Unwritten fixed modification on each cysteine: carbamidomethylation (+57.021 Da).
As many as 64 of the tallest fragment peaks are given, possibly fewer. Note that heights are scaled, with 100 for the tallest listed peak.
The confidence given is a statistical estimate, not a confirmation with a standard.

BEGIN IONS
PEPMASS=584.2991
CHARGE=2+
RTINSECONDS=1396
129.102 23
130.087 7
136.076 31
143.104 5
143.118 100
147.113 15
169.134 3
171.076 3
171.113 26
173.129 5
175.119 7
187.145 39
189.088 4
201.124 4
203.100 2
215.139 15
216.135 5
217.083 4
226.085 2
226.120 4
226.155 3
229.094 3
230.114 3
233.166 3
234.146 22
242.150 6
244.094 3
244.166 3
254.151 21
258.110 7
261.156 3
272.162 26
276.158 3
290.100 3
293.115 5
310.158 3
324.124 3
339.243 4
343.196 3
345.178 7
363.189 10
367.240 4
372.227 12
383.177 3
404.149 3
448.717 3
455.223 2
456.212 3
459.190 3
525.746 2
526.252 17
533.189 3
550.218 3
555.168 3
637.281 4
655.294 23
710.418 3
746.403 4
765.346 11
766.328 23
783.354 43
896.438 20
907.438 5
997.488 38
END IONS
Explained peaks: y1 (147.113), y2 (234.146), y3 (363.189), y4 (526.252), y5 (655.294), y6 (783.354), y7 (896.438), y7^2 (448.717), y8 (997.488), b2 (171.113), b3 (272.162), y1-18 (129.102), y1-17 (130.087), y2-18 (216.135), y3-18 (345.178), y5-18 (637.281), y6-18 (765.346), y6-17 (766.328), y6-18^2 (383.177), b3-18 (254.151), b4-18 (367.240), a2 (143.118), a3 (244.166), internal IT-28 (187.145), internal ES-28 (189.088), internal IT (215.139), internal ES (217.083), internal QE-28 (230.114), internal LQ (242.150), internal QE (258.110), internal EY (293.115), internal TLQ (343.196), internal QEYE (550.218), Imm-Y (136.076)
ID: GITLQEYESK (99%)
Modified residues: none; Molecular formula: C51H82N12O19; Precursor mass error: +1.5 ppm; Share of listed intensity explained: 84%; Measured neutral mass: 1166.584 Da; Order taken from the database: G1-I2

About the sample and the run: Conditions of this sample: organism: Plasmodium falciparum; strain: NF54; extract: streptavidin pull-down of biotinylated proteins; method: nanoLC-MS/MS Orbitrap Exploris 480 DDA positive mode. Enzyme used for proteolysis: trypsin. MS/MS fragmentation: HCD.